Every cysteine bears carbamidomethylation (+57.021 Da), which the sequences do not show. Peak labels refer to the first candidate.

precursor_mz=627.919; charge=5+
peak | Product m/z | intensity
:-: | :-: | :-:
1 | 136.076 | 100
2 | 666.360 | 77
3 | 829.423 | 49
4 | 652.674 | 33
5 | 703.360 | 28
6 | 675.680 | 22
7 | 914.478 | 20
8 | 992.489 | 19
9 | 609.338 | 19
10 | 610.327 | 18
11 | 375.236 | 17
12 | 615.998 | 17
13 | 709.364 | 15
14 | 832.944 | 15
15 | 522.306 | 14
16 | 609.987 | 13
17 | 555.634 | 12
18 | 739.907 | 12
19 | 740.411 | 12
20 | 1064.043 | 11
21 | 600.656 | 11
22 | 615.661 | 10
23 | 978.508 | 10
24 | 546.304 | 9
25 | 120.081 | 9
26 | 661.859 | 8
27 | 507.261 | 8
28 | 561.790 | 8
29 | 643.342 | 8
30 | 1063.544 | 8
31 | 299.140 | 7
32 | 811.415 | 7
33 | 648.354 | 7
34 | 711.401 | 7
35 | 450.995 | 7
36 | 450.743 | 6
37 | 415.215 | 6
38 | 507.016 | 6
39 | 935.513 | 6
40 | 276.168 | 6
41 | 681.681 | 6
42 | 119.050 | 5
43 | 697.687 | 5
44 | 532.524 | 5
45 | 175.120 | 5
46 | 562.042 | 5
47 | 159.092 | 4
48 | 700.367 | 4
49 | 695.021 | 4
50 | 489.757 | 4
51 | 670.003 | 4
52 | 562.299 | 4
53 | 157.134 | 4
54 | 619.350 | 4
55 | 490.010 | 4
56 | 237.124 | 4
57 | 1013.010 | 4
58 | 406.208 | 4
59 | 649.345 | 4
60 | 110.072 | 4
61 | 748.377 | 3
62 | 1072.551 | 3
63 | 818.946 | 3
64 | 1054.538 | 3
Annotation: 110.07 [immonium H], 120.08 [immonium F], 136.08 [immonium Y], 159.09 [immonium W], 175.12 [y1], 276.17 [y2], 375.24 [y3], 406.21 [y7-H2O++], 415.22 [y7++], 522.31 [y4], 555.63 [b14+++], 609.34 [y5], 609.99 [b15+++], 610.33 [b15+++ isotope], 648.35 [y6-H2O], 652.67 [b16+++], 661.86 [b11++], 666.36 [y6], 681.68 [b17+++], 711.40 [b12++], 739.91 [b13++], 740.41 [b13++ isotope], 811.42 [y7-H2O], 829.42 [y7], 832.94 [b14++], 914.48 [b15++], 935.51 [b8], 978.51 [b16++], 992.49 [y8], 1013.01 [b17-H2O++], 1063.54 [b18-H2O++], 1064.04 [b18-NH3++]
Likeliest peptide: SLRHVNIDHLHVGWYQSTYYGSFVTR - 0.99
Chemical formula: C144H207N41O39 | Theoretical neutral mass: 3134.5475 Da | Backbone bonds with an ion: 16 of 25 | Taxon: Homo sapiens | Order not fixed by the main ion series: S1-D8, H9-H11

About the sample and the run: Species sampled: Homo sapiens. The digestion used trypsin. Spectra were acquired by HCD fragmentation.